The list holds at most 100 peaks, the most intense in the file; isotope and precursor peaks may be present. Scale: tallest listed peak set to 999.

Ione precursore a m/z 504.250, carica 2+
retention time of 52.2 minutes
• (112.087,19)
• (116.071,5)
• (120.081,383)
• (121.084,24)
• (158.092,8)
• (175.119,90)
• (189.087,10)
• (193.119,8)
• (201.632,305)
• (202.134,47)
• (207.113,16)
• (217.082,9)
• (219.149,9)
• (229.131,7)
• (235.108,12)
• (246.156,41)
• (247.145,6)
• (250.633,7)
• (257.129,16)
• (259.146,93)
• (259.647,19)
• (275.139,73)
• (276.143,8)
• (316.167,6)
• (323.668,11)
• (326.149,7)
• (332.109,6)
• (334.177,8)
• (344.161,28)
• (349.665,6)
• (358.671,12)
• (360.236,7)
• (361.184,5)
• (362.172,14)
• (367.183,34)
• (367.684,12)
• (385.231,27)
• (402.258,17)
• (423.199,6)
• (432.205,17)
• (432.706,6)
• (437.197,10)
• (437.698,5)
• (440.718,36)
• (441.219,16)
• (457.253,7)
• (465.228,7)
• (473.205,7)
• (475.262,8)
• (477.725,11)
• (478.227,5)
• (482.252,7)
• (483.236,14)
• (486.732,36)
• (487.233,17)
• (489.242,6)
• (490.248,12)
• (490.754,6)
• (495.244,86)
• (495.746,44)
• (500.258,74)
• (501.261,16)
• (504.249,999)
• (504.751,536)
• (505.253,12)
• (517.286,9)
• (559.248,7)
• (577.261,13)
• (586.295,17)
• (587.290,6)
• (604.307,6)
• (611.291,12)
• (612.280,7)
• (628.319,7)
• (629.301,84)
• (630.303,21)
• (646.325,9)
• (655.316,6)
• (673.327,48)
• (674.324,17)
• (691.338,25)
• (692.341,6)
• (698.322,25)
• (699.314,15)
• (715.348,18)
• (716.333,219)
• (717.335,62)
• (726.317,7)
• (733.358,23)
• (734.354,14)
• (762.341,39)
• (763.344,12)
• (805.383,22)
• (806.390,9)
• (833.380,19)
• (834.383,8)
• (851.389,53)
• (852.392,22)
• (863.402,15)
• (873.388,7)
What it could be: {"[+27.9949]-VFSEDRAR": "85%"}
Modified residues: formylation on the N-terminus
Molecular formula: C42H66N14O15
Theoretical neutral mass: 1006.4832 Da
Intensity explained: 80%
Cleavages seen: 7 of 7
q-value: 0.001
Source protein: RAC-alpha serine/threonine-protein kinase (AKT1, P31749)
Residues whose order the peaks leave open: none
Fragment ions: 112.087 [immonium R-NH3], 120.081 [immonium F], 121.084 [immonium F 13C], 158.092 [y1-NH3], 175.119 [y1], 189.087 [internal SE-CO], 207.113 [internal FS-CO], 217.082 [internal SE], 229.131 [y2-NH3], 235.108 [internal FS], 246.156 [y2], 247.145 [a2], 250.633 [y4-NH3²⁺], 257.129 [b2-H2O], 259.146 [y4²⁺], 259.647 [y4²⁺ 13C], 275.139 [b2], 276.143 [b2 13C], 323.668 [y5²⁺], 332.109 [internal SED], 334.177 [a3], 344.161 [b3-H2O], 358.671 [y6-NH3²⁺], 362.172 [b3], 367.183 [y6²⁺], 367.684 [y6²⁺ 13C], 385.231 [y3-NH3], 402.258 [y3], 432.205 [y7-NH3²⁺], 432.706 [y7-NH3²⁺ 13C], 440.718 [y7²⁺], 441.219 [y7²⁺ 13C], 473.205 [b4-H2O], 495.244 [prec-H2O²⁺], 495.746 [prec-H2O²⁺ 13C], 500.258 [y4-NH3], 501.261 [y4-NH3 13C], 504.249 [prec²⁺], 504.751 [prec²⁺ 13C], 505.253 [prec²⁺ 13C2], 517.286 [y4], 628.319 [y5-H2O], 629.301 [y5-NH3], 630.303 [y5-NH3 13C], 646.325 [y5], 715.348 [y6-H2O], 716.333 [y6-NH3], 717.335 [y6-NH3 13C], 733.358 [y6], 762.341 [b6], 763.344 [b6 13C], 805.383 [a7], 806.390 [a7 13C], 833.380 [b7], 834.383 [b7 13C], 863.402 [y7-NH3]

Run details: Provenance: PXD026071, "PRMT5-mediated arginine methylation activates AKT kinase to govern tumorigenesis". The origin of the sample is Homo sapiens. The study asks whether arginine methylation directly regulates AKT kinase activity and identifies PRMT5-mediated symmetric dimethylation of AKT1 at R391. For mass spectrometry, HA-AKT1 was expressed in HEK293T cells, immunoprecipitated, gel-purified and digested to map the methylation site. Sample conditions: strain: HEK293T; material: cells; genotype: HA-AKT1 overexpression; time: 48 h post transfection; extract: HA immunoprecipitation, AKT1 gel band. The protease here was trypsin. Fragment spectra were generated by HCD and measured on Orbitrap Fusion Lumos.